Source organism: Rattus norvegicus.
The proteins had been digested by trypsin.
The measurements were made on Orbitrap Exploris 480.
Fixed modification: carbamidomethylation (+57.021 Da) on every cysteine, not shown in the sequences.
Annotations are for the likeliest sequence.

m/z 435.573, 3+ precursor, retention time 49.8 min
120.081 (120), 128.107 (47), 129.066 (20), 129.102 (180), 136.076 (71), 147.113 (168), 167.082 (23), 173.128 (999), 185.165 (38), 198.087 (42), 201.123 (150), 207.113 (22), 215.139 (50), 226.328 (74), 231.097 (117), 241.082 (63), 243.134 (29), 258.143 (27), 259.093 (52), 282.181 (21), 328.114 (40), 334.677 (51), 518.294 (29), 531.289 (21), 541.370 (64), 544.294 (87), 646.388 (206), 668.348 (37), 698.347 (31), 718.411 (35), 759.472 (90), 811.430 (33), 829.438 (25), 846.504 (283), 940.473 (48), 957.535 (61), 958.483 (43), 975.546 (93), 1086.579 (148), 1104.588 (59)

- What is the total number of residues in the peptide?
  Residues: 11.

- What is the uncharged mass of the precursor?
  (m/z − 1.00728) × 3 = 1303.697 Da.

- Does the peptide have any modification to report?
  No, none to report.

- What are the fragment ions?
  y1-18 129.102 | y1 147.113 | a2 173.128 | b2 201.123 | int IT 215.139 | int EE-28 231.097 | int EE-18 241.082 | int LE 243.134 | y2-18 258.143 | int EE 259.093 | y5 646.388 | y6 759.472 | y7 846.504 | y8-18 957.535 | y8 975.546 | y9-18 1086.579 | y9 1104.588

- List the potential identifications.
  SLEESITRLEK (confidence 99%)

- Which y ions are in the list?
  y1, y5, y6, y7, y8 and y9.

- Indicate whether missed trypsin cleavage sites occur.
  1, located after R8.

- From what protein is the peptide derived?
  Paralemmin-1 (Palm, Q920Q0), residues 83 to 93.

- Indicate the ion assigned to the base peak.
  The peak at m/z 173.128 is the ion a2, which here means the first 2 residues (SL), charge 1+, minus CO.